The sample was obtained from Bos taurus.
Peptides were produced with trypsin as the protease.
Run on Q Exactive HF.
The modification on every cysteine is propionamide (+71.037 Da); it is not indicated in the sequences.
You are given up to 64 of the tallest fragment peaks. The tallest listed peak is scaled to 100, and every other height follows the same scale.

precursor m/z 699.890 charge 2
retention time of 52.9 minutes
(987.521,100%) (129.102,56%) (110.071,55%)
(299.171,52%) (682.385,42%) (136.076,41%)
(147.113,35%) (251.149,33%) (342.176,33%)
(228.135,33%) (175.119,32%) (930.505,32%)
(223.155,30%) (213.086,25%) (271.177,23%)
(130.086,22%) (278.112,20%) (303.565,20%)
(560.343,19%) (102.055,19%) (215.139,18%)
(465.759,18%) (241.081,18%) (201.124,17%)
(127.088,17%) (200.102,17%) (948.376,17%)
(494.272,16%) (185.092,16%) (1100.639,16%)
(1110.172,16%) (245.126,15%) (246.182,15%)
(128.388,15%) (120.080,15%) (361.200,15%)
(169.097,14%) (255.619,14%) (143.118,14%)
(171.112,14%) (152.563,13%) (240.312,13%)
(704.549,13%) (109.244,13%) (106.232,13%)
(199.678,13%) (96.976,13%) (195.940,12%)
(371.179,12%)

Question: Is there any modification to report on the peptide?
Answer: No modification to report.

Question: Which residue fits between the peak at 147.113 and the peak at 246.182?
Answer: The interval measures 99.069 and matches valine (V), residue mass 99.068.

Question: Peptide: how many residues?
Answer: Number of residues: 14.

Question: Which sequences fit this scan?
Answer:
1. VAGAIGPCVSLNVK - very strong, 99%

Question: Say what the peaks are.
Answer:
987.521 y9+
129.102 y1-H2O+
299.171 b4+
147.113 y1+
228.135 b3+
930.505 y8+
271.177 a4+
130.086 y1-NH3+
560.343 y5+
465.759 y8++
200.102 int. AGA
494.272 y9++
246.182 y2+
143.118 a2+
171.112 b2+

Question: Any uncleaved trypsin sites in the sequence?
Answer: None present.

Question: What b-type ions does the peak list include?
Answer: b2, b3 and b4.

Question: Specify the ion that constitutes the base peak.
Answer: The peak at m/z 987.521 is y9+: the last 9 residues (GPCVSLNVK), charge 1+.

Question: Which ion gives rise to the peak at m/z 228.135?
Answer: The ion at m/z 228.135 is b3+, corresponding to the first 3 residues (VAG), charge 1+.